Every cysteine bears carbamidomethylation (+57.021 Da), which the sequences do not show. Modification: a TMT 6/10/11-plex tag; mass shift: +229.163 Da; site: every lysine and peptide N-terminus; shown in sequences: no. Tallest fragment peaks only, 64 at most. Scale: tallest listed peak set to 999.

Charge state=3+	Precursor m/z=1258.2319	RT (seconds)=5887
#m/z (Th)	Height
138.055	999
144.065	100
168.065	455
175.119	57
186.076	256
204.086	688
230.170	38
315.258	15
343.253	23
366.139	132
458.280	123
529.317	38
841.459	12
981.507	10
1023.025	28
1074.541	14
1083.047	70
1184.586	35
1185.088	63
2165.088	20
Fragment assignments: 175.119 (y1), 343.253 (b1), 458.280 (b2), 529.317 (b3), 841.459 (b6), 315.258 (a1), 138.055 (HexNAc fragment), 144.065 (HexNAc fragment), 168.065 (HexNAc-2H2O), 186.076 (HexNAc-H2O), 204.086 (HexNAc), 366.139 (HexHexNAc), 981.507 (Y0 2+), 1083.047 (Y1 2+), 1184.586 (Y2 2+), 2165.088 (Y1), 230.170 (whole tag), 1185.088 (Y2 2+ isotope)
Best hit: LDAPTNLQFVNETDR carrying about 1810 Da of N-glycan of unsettled composition, taking the precursor as the M+1 isotope peak, high

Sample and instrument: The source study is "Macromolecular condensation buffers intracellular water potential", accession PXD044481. The material is from Mus musculus. Sample conditions: material: primary lung fibroblasts; tmt channels: control, hypoosmotic, hyperosmotic, low temperature, high temperature (duplicates) mixed in one run. The digesting enzyme was trypsin. Fragment spectra were generated by HCD and measured on Q Exactive.